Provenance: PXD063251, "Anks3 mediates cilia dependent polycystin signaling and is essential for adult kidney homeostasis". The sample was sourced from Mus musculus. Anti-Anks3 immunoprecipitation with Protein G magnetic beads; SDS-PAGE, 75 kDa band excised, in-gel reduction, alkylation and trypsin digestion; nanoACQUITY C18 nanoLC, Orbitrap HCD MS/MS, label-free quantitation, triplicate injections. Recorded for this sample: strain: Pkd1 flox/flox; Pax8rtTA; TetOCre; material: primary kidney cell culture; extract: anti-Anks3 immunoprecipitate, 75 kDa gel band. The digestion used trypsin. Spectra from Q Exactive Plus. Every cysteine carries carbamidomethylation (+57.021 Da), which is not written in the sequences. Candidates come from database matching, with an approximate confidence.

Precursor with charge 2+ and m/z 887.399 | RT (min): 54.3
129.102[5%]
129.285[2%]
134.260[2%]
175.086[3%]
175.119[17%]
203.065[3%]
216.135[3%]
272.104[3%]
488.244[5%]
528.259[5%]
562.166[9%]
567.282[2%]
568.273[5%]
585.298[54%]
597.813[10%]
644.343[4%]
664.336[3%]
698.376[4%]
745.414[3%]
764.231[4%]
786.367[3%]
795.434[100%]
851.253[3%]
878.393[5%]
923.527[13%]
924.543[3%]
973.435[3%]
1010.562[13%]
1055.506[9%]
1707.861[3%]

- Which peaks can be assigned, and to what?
  175.119	y_1 +R
488.244	y_4 +PSE
585.298	y_5 +P
698.376	y_6 +L
795.434	y_7 +P
923.527	y_8 +K
1010.562	y_9 +S
664.336	y_11++ +DW[Oxidation]
786.367	y_13++ +ED
203.065	b_2 +SD
562.166	b_5 +EDD
764.231	b_6 +W[Oxidation]
851.253	b_7 +S
567.282	y_5-H2O
568.273	y_5-NH3
597.813	y_10-H2O++
878.393	prec-H2O++
216.135	int. SK

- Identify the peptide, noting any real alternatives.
  SDEDDW[Oxidation]SKPLPPSER, highly likely